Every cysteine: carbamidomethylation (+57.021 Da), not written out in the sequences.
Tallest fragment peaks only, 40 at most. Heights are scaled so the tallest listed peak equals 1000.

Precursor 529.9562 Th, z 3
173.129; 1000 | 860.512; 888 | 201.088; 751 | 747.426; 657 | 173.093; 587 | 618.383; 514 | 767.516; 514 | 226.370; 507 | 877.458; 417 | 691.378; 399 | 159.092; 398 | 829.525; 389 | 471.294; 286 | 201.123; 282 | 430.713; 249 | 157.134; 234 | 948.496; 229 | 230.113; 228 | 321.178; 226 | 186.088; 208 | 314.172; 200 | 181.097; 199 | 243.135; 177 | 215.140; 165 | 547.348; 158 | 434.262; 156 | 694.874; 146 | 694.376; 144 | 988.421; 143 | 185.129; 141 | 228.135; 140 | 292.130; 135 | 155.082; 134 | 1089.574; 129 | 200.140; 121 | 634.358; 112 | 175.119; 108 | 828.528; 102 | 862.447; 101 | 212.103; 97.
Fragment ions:
634.358  y(5)
862.447  y(7) +NN
1089.574  y(9) +NL
694.376  y(12)++ +ANL
201.123  b(2) +SL
173.129  a(2)
694.874  y(12)++ isotope
Proposed sequence: SLANLNLNNMLDKK
ID confidence: 0.90
Mods: none | Calculated monoisotopic mass: 1586.8450 Da | Precursor error: +1.1 ppm | Matched intensity: 16% | Cleavages seen: 4 of 13 | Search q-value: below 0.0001 | Protein: mRNA decay activator protein ZFP36L2 (ZFP36L2, P47974)

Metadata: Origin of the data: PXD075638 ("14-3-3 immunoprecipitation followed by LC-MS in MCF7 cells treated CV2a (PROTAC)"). The sample was obtained from Homo sapiens. The study tests whether a molecular glue-based PROTAC (CV2a), linking a 14-3-3/ERα stabilizer to a VHL ligand, stabilizes the 14-3-3/ERα complex in cells. MCF7 cells were treated with vehicle (DMSO) or 10 µM CV2a for 6 or 24 h, and endogenous 14-3-3 was immunoprecipitated and its interactors were profiled by label-free LC-MS/MS. Sample conditions: strain: MCF7; material: cells; extract: pan-14-3-3 immunoprecipitation. Enzyme used for proteolysis: trypsin. Acquired on Orbitrap Exploris 480 with HCD.